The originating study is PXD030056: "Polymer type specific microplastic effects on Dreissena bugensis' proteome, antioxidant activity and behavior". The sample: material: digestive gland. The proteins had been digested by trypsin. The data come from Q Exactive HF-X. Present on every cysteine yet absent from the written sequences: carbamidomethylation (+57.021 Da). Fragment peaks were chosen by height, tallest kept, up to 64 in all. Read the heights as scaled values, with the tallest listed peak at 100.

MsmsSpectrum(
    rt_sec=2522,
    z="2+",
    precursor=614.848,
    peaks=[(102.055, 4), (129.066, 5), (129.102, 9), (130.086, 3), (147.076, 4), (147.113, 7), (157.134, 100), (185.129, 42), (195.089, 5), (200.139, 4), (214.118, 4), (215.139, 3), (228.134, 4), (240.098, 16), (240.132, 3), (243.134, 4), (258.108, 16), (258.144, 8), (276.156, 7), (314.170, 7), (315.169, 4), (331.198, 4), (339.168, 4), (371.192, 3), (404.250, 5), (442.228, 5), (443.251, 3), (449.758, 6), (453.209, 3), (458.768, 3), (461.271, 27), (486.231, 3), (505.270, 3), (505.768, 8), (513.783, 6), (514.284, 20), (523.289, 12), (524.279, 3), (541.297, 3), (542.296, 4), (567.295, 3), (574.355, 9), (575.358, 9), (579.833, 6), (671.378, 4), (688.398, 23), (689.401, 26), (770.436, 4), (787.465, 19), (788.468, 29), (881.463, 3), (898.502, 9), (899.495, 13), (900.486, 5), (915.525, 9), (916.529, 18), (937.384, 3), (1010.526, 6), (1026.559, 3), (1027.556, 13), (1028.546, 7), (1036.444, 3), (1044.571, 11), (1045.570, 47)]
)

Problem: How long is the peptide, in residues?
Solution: A total of 11 residues.

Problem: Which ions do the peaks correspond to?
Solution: imm E 102.055, y(1)-H2O 129.102, y(1)-NH3 130.086, y(1) 147.113, a(2) 157.134, b(2) 185.129, int QV-CO 200.139, int VN 214.118, int IE-CO 215.139, int QV 228.134, int EQ-H2O 240.098, int IE 243.134, int EQ 258.108, y(2)-H2O 258.144, y(2) 276.156, b(3) 314.170, int GKE 315.169, int IEQ 371.192, y(3) 404.250, b(4) 442.228, y(4) 461.271, y(9)-H2O^2 513.783, b(5)-H2O 523.289, b(5) 541.297, y(5) 574.355, y(6)-NH3 671.378, y(6) 688.398, y(7)-NH3 770.436, y(7) 787.465, y(8)-NH3 898.502, y(8) 915.525, y(9)-H2O 1026.559, y(9) 1044.571

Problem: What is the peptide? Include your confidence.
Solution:
* AIEQVNIGKEK (prob. 99%)

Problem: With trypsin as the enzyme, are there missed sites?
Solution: missed=1; after K9.